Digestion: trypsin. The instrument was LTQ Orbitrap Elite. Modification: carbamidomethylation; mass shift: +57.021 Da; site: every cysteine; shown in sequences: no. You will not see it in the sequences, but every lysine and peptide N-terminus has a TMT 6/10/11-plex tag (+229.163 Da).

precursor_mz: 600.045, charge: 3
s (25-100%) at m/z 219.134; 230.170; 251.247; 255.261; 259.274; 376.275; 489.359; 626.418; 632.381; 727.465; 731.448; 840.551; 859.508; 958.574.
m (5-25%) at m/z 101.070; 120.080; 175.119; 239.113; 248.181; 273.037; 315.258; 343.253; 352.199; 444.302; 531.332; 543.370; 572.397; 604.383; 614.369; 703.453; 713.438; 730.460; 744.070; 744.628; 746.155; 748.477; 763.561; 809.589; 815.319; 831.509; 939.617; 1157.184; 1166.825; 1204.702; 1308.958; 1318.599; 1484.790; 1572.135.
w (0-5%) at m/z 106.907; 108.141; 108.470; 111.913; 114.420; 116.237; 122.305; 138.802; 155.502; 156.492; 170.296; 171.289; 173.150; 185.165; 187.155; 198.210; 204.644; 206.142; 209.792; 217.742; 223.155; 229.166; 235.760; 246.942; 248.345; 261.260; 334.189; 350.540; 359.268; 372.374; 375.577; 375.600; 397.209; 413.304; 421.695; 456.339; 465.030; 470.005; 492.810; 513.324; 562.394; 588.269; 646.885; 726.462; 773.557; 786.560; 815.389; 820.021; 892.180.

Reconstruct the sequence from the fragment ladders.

The precursor appears at m/z 600.045 with charge 3+; its neutral mass is 1797.113 Da.

y series | from C-terminus | start H2O + H+ (19.018):
y1 376.275: +357.257 = K(+229.16)
y2 489.359: +113.084 = L/I
y3 626.418: +137.059 = H
y4 727.465: +101.047 = T
y5 840.551: +113.086 = L/I
y6 939.617: +99.066 = V
Subtract the last y ion from the whole peptide (MH+): 858.50 = a gap, not read here

The b series goes from the N-terminus, and its starting value is a proton (1.007):
b1 343.253: +342.246 = L/I with the terminal +229.16
b2 444.302: +101.049 = T
b3 531.332: +87.030 = S
b4 632.381: +101.049 = T
b5 731.448: +99.067 = V
b6 859.508: +128.060 = Q
b7 958.574: +99.066 = V

The peptide comes out as ITSTVQVLTHLK, calculated mass 1797.113 Da. Telling L from I takes more than these masses.

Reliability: high, 99%
Interpreted peaks: 101.070 = Q immonium; 230.170 = whole tag; 239.113 = internal TH; 315.258 = a1; 334.189 = internal LTH-H2O; 343.253 = b1; 352.199 = internal LTH; 376.275 = y1; 444.302 = b2; 489.359 = y2; 513.324 = b3-H2O; 531.332 = b3; 604.383 = a4; 614.369 = b4-H2O; 626.418 = y3; 632.381 = b4; 703.453 = a5; 713.438 = b5-H2O; 727.465 = y4; 731.448 = b5; 831.509 = a6; 840.551 = y5; 859.508 = b6; 939.617 = y6; 958.574 = b7